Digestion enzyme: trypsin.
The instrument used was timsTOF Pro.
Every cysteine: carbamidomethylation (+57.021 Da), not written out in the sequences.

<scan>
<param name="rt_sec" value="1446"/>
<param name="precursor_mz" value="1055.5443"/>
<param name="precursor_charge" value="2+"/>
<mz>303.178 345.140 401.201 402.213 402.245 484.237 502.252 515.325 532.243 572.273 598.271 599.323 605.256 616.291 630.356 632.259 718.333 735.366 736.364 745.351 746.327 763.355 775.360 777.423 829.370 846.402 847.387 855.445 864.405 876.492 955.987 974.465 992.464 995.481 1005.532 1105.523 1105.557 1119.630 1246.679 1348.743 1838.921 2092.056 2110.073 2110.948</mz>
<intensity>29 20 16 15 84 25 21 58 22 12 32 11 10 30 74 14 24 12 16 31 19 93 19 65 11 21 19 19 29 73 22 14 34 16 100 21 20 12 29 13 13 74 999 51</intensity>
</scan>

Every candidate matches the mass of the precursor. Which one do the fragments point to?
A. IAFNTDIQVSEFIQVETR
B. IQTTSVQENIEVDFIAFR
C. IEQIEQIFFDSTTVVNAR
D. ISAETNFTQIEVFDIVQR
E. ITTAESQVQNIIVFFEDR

Answer: D

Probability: 99%
What each peak is: 303.178 [y2], 345.140 [int(ETN)], 401.201 [b4], 402.245 [y3], 484.237 [b5-H2O], 502.252 [b5], 515.325 [y4], 616.291 [b6], 630.356 [y5], 735.366 [a7], 745.351 [b7-H2O], 746.327 [b7-NH3], 763.355 [b7], 777.423 [y6], 846.402 [b8-H2O], 847.387 [b8-NH3], 855.445 [y14^2+], 864.405 [b8], 876.492 [y7], 974.465 [b9-H2O], 992.464 [b9], 1005.532 [y8], 1105.557 [b10], 1246.679 [y10], 1838.921 [y15], 2110.073 [precursor]